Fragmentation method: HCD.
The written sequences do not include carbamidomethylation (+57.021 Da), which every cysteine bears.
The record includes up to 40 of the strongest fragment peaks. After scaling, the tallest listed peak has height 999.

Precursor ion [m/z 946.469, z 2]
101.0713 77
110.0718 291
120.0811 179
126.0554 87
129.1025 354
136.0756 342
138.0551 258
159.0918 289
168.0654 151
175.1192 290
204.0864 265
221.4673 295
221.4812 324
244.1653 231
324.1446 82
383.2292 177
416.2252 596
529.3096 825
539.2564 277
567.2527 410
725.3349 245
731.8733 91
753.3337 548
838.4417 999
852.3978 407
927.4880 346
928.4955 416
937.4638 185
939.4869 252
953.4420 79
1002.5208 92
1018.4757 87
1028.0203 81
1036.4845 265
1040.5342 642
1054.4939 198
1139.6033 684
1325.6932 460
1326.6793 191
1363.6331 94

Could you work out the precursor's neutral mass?
Computed: 1890.923 Da. Method: (m/z − 1.00728) × 2.

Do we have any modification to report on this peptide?
No, none.

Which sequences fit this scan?
GSDLGHWVTTPPDIPGSR - 0.98

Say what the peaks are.
mz,ion
110.0718,imm(H)
159.0918,imm(W)
175.1192,y_1
324.1446,HW internal
416.2252,y_4
529.3096,y_5
539.2564,a_6
567.2527,b_6
725.3349,a_7
731.8733,y_13(2+)
753.3337,b_7
838.4417,y_8
852.3978,b_8
937.4638,prec-H2O(2+)
939.4869,y_9
953.4420,b_9
1036.4845,b_10-H2O
1040.5342,y_10
1054.4939,b_10
1139.6033,y_11
1325.6932,y_12
1363.6331,b_13

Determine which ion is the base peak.
The peak at m/z 838.4417 belongs to y_8, i.e. the last 8 residues (PPDIPGSR), charge 1+.

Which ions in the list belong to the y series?
y1, y4, y5, y8, y9, y10, y11, y12 and y13.